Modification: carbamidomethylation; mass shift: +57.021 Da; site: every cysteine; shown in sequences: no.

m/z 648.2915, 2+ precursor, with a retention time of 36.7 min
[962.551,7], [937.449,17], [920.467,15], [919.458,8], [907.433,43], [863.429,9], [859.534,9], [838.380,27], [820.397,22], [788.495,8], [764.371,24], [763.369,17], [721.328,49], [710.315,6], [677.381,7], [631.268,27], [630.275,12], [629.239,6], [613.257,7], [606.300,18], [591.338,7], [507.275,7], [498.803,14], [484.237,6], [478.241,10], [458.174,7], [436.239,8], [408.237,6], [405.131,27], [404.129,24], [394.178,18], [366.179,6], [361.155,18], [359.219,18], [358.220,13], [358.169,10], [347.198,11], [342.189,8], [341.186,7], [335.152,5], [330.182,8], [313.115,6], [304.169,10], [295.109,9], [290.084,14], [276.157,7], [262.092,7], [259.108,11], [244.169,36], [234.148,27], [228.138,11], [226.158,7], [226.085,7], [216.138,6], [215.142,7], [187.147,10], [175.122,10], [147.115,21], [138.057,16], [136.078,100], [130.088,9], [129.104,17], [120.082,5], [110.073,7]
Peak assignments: y1 = 147.115, y2 = 276.157, y3 = 347.198, y4 = 478.241, y6 = 606.300, y7 = 721.328, y8 = 820.397, y9 = 907.433, b3 = 226.085, y1-H2O = 129.104, y1-NH3 = 130.088, b5-H2O = 458.174, imm(Y) = 136.078
Proposed sequence: N[Ammonia-loss]AGYSVDGAMAEK
Confidence: 70%
Precursor neutral mass: 1294.568 Da

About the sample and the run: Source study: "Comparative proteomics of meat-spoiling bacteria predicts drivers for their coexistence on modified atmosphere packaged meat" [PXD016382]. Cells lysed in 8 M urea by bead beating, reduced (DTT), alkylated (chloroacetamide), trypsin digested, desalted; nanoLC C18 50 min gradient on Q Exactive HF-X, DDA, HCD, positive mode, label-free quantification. Cleaved with trypsin. These are HCD spectra acquired on Q Exactive HF-X.